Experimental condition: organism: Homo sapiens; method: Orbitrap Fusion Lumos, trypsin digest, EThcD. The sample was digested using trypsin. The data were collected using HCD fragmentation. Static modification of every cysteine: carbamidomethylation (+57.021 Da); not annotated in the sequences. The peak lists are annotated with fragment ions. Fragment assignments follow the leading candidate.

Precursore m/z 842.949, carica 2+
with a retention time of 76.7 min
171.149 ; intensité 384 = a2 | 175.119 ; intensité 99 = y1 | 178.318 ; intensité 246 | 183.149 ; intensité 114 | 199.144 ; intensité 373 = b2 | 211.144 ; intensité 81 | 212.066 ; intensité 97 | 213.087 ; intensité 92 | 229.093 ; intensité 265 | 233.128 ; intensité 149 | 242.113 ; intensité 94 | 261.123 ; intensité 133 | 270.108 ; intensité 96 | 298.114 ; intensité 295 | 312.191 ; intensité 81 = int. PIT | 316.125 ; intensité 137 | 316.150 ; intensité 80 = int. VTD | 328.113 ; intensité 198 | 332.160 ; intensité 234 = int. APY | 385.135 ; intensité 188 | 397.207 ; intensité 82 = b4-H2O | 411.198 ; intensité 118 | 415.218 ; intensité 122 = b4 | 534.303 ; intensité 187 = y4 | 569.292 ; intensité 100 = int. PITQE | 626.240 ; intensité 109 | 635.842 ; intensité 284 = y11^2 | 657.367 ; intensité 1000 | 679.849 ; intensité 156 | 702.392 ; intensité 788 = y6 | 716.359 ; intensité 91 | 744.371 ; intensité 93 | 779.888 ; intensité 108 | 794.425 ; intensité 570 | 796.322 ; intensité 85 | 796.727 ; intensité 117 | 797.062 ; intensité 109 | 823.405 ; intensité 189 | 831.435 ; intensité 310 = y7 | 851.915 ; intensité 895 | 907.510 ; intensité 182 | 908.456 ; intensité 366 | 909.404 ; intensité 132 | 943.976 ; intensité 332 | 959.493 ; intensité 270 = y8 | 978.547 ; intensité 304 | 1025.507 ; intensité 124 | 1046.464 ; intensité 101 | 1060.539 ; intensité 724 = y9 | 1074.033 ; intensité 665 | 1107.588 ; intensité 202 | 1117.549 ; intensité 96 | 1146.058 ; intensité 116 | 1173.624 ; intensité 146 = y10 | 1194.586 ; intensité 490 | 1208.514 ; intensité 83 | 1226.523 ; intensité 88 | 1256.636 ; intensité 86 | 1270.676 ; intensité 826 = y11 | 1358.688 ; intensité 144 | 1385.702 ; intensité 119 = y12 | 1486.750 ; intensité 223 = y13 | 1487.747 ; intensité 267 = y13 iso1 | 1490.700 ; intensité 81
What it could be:
1. VVTDPITQEPAPYVR, high, 99%
Mods: none
Elemental formula: C76H121N19O24
Matched intensity: 38%
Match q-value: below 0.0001
Neutral mass: 1683.883 Da